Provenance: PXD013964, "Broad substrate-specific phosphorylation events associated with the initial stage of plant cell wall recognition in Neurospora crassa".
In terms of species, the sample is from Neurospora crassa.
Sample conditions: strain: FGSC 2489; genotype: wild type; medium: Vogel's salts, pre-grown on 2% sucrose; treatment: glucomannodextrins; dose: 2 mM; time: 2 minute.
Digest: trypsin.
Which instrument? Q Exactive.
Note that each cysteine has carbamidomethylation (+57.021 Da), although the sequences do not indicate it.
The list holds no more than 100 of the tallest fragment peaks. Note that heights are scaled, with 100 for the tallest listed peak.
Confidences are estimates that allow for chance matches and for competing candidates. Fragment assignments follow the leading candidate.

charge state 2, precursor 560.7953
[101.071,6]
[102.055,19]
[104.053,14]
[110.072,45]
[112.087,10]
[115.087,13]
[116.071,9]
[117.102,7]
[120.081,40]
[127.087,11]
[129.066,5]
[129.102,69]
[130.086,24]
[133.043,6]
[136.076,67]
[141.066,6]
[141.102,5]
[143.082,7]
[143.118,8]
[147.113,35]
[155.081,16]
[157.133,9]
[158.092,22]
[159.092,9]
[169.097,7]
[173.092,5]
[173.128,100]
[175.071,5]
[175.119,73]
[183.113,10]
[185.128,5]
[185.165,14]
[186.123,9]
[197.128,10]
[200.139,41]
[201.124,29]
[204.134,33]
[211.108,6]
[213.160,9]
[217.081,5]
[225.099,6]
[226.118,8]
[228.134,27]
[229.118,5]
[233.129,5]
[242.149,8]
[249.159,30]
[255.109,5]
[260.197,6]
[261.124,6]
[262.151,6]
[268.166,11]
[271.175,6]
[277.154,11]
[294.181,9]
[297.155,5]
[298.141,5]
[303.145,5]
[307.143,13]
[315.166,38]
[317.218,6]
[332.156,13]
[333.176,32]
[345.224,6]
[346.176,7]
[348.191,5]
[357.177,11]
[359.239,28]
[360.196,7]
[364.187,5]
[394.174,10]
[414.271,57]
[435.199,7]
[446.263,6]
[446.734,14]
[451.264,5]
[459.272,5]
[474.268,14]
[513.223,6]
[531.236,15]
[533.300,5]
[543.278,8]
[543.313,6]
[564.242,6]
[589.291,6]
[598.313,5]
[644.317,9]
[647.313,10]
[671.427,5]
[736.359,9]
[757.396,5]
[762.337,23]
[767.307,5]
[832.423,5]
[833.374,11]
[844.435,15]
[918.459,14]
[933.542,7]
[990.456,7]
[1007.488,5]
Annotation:
mz,ion
112.087,immonium R-NH3
120.081,immonium F
158.092,y1-NH3
175.119,y1
201.124,a2
211.108,b2-H2O
229.118,b2
271.175,y2-NH3
359.239,y3
446.734,y7++
474.268,y4
589.291,y5
647.313,b5
736.359,y6
762.337,b6
833.374,b7
990.456,y8-NH3
1007.488,y8
Possible peptides:
1. LDRFDDALR (highly likely)
Modifications: none; Theoretical neutral mass: 1119.5673 Da; Precursor error: +7.8 ppm; Share of listed intensity explained: 22%; Backbone bonds with an ion: 8 of 8; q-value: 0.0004; Taxon: Neurospora crassa; Order not shown by the fragments: none